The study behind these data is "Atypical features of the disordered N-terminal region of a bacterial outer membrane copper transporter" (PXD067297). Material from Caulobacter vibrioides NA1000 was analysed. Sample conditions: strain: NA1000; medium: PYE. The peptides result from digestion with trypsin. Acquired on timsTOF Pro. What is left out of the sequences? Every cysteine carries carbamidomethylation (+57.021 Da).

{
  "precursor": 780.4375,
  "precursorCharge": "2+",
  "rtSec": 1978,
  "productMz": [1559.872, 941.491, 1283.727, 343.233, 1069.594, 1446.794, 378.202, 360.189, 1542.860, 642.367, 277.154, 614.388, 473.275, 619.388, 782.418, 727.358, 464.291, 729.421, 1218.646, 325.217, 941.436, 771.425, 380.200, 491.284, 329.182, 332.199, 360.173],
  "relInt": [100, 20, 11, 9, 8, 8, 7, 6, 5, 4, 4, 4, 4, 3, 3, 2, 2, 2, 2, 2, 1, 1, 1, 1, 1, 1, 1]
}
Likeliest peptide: LYTIKPDDISAPVK
Confidence: near certain
Could also be: none
Formula: C72H118N16O22
Monoisotopic mass: 1558.8607 Da
Mass error: -0.1 ppm
Explained intensity: 90%
From protein: TonB-dependent receptor (CCNA_02910, A0A0H3CBS1)
Residues: 842-855
Taxon: Caulobacter vibrioides
Precursor neutral mass: 1558.860 Da
Specificity: one end was not made by the enzyme
Peak identities:
1559.872  p
941.491  y9
1283.727  y12
343.233  y3
1069.594  y10
1446.794  y13
378.202  b3
360.189  b3-H2O
642.367  y12^2+
277.154  b2
614.388  y6
473.275  b4-H2O
619.388  b5
729.421  y7
771.425  p-H2O^2+
491.284  b4